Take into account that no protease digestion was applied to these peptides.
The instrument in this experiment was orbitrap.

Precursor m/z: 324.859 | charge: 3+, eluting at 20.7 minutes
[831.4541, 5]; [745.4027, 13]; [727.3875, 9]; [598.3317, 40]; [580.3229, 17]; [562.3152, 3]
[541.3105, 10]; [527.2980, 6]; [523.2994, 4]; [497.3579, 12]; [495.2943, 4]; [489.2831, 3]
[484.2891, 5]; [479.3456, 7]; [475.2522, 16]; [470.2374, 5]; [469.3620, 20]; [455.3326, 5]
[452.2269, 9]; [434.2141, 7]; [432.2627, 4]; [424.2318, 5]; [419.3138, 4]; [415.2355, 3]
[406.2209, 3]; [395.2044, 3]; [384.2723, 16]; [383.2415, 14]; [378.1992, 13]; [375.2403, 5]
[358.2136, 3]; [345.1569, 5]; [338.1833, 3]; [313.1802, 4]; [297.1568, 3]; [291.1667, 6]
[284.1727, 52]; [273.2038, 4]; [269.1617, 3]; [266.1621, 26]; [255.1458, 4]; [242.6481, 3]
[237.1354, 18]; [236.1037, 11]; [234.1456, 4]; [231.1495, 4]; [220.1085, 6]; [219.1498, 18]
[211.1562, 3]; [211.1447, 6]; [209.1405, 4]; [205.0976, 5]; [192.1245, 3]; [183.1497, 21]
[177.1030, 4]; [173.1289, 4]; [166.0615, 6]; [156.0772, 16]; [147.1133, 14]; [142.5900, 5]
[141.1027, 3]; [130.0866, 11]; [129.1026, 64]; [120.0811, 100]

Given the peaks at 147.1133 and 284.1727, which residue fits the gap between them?
It works out to 137.0594, which fits histidine (H) (residue mass 137.0589).

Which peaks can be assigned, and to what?
120.0811 imm(F), 129.1026 y1-H2O, 130.0866 y1-NH3, 142.5900 y2^2, 147.1133 y1, 177.1030 int FG-CO, 192.1245 y3^2, 205.0976 int FG, 209.1405 int VH-CO, 211.1447 b2-NH3, 237.1354 int VH, 242.6481 y4^2, 266.1621 y2-H2O, 284.1727 y2, 338.1833 int TVH, 358.2136 b3-NH3, 375.2403 b3, 383.2415 y3, 395.2044 int GTVH, 415.2355 b4-NH3, 432.2627 b4, 484.2891 y4, 489.2831 b5, 523.2994 y5-H2O, 541.3105 y5, 580.3229 y6-H2O, 598.3317 y6, 727.3875 y7-H2O, 745.4027 y7

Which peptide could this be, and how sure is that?
KVFGGTVHK 0.99
Apparently also in the isolation window: RVKLPSGSK (3+), giving 234.1456 y2, 291.1667 y3, 378.1992 y4, 384.2723 b3, 475.2522 y5, 497.3579 b4